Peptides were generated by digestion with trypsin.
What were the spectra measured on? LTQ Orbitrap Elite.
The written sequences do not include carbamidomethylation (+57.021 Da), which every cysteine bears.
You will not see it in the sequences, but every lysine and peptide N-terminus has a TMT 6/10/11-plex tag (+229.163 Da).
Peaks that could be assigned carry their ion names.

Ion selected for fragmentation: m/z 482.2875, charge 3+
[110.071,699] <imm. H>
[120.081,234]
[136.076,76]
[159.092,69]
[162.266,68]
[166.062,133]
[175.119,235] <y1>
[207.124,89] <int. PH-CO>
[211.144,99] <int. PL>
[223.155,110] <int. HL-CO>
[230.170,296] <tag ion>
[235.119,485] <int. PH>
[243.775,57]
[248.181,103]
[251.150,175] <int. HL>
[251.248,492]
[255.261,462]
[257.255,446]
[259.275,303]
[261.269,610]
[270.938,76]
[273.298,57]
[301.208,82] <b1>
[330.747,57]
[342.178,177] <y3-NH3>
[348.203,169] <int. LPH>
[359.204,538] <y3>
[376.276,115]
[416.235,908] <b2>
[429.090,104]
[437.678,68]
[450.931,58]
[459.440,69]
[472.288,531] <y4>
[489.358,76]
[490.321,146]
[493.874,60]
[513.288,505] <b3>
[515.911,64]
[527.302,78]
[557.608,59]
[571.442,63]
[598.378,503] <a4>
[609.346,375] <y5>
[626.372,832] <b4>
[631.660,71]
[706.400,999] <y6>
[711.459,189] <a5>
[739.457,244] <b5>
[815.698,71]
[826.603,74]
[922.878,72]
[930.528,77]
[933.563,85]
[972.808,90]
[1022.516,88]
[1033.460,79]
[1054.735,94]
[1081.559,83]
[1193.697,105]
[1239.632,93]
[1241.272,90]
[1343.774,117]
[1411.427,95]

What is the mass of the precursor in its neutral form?
In daltons, 1443.841, from (m/z − 1.00728) × 3.

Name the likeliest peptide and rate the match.
ADPLLPHLPSR
Estimated probability: 99%
Runners-up: nothing close

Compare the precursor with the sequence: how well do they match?
Using the theoretical m/z of 482.2873, one obtains an error of +0.4 ppm.

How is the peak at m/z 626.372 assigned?
m/z 626.372 represents b4, namely the first 4 residues (ADPL), charge 1+.

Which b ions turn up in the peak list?
b1, b2, b3, b4 and b5.